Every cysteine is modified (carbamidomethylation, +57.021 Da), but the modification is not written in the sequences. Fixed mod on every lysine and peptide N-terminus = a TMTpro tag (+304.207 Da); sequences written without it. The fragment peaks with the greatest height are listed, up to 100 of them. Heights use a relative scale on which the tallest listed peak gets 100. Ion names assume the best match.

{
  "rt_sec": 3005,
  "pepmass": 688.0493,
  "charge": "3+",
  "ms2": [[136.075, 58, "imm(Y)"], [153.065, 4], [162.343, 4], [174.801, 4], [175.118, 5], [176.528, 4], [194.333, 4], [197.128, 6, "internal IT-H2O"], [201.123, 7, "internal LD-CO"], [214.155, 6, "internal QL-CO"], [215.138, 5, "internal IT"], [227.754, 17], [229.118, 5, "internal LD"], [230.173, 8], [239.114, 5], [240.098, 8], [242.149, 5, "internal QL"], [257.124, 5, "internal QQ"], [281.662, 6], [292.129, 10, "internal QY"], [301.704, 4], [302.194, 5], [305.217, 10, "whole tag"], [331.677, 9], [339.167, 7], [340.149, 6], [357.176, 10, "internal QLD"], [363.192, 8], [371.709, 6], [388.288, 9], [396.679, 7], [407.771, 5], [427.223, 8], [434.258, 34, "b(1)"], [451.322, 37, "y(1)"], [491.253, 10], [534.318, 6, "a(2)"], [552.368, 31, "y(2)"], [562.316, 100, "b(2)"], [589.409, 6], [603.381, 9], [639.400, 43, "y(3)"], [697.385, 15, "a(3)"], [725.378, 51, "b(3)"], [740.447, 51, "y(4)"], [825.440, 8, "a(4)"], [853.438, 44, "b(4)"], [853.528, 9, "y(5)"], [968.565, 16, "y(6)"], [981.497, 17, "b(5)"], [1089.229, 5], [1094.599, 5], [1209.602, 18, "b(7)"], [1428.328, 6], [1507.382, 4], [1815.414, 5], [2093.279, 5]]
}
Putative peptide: EQYQQLDITSTK (prob. 0.99)
Molecular formula: C78[13C]14H150N18[15N]4O30; Monoisotopic mass: 2061.1239 Da; Bonds covered: 11 of 11; From protein: Girdin (CCDC88A, Q3V6T2); Order taken from the database: none

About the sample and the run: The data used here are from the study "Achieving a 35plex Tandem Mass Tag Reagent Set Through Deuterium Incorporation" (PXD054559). Species: Homo sapiens. Recorded for this sample: material: cells. For digestion, trypsin was used. The spectra were recorded with HCD fragmentation.